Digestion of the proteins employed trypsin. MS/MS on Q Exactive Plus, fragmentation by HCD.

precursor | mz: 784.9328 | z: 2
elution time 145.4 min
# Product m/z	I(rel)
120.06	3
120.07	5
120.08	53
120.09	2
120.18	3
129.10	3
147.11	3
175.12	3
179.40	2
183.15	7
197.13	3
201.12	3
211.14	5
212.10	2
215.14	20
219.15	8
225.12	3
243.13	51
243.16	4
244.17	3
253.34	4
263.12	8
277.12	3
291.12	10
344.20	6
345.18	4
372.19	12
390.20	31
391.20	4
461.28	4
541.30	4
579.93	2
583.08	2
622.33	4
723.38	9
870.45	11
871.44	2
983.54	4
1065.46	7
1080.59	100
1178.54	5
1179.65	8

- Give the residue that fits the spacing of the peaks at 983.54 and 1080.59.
  A residue mass of 97.05, that of proline (P), matches the observed gap of 97.05.

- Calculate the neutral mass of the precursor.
  M = (m/z − 1.00728) × 2 = 1567.851 Da.

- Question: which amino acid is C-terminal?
  R = arginine.

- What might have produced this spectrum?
  ELFVPLFTAAFTGR, probability 99%

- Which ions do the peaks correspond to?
  120.08: imm F; 175.12: y1; 183.15: internal PL-CO; 197.13: internal VP; 211.14: internal PL; 215.14: a2; 225.12: b2-H2O; 243.13: b2; 344.20: internal FVP; 372.19: b3-H2O; 390.20: b3; 391.20: internal FTAA; 622.33: y6; 723.38: y7; 870.45: y8; 983.54: y9; 1080.59: y10; 1179.65: y11